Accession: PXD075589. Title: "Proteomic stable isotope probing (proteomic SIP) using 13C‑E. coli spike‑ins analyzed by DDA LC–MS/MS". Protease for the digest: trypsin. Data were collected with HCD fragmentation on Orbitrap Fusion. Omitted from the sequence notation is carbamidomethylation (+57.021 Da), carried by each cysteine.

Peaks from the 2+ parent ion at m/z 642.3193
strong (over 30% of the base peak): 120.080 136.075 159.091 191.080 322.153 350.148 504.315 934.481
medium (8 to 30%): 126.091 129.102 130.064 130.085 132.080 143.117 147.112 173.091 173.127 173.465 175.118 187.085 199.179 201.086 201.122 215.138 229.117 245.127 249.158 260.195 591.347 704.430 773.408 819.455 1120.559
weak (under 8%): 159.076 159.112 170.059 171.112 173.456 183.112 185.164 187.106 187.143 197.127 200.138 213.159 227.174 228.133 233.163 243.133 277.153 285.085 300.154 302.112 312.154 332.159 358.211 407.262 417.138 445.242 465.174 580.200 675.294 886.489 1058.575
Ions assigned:
y_1 +K 147.11
y_2 +I 260.20
y_3 +F 407.26
y_4 +P 504.32
y_5 +S 591.35
y_6 +I 704.43
y_7 +D 819.46
y_8 +D 934.48
y_9 +W 1120.56
b_2 +YW 350.15
b_3 +D 465.17
b_4 +D 580.20
y_1-H2O 129.10
y_1-NH3 130.09
a_2 322.15
internal IS-CO 173.13
internal IS-H2O 183.11
internal IS 201.12
internal DI 229.12
internal PF 245.13
internal WD 302.11
internal SPF 332.16
internal PFI 358.21
internal WDD 417.14
internal ISPF 445.24
Imm-F 120.08
Imm-Y 136.08
Imm-W 159.09
Top candidate: YWDDISPFIK, probability 0.65; else YWDDLSPFIK, probability 0.30